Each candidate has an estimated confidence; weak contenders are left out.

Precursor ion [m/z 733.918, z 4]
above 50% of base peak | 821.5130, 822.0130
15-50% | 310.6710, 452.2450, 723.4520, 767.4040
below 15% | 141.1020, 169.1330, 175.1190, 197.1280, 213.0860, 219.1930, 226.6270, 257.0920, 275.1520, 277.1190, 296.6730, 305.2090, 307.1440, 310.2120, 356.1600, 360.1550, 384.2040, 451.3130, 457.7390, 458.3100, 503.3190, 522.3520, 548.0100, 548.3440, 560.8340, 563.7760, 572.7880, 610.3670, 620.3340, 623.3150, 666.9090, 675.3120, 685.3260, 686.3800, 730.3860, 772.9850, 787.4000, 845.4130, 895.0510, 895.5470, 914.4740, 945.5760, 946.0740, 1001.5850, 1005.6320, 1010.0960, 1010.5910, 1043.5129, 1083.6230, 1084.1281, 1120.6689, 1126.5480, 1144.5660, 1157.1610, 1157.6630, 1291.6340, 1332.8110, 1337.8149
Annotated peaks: 175.1190 = y1, 458.3100 = y4, 1005.6320 = y6, 503.3190 = y6++, 1120.6689 = y7, 560.8340 = y7++, 610.3670 = y8++, 1332.8110 = y9, 666.9090 = y9++, 723.4520 = y10++, 772.9850 = y11++, 821.5130 = y12++, 548.0100 = y12+++, 895.0510 = y13++, 945.5760 = y14++, 1010.0960 = y15++, 1083.6230 = y16++, 1157.1610 = y17++, 452.2450 = b1, 620.3340 = b3, 767.4040 = b4, 914.4740 = b5, 1043.5129 = b6, 1144.5660 = b7, 1291.6340 = b8, 1001.5850 = y15-NH3++, 1126.5480 = b7-H2O, 169.1330 = int PV-CO, 197.1280 = int PV, 277.1190 = int FE, 310.2120 = int PVI, 548.3440 = y12+++ M+1, 822.0130 = y12++ M+1, 895.5470 = y13++ M+1, 946.0740 = y14++ M+1, 1010.5910 = y15++ M+1, 1084.1281 = y16++ M+1
Proposed sequence: [iTRAQ8plex]-M[Oxidation]PAFFETFPVILVDK[iTRAQ8plex]DGIIR, confident
PTMs: an iTRAQ 8-plex tag on the N-terminus, oxidation on M1 and an iTRAQ 8-plex tag on K15 | Formula: C124[13C]14H218N30[15N]2O35S | Calculated monoisotopic mass: 2931.6393 Da | Bond coverage: 15 of 19

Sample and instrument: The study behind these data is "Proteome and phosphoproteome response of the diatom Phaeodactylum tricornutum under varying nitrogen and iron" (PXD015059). Sample species: Phaeodactylum tricornutum. Sample details: material: cells. Proteins were digested with trypsin. Spectra were acquired on LTQ Orbitrap Velos.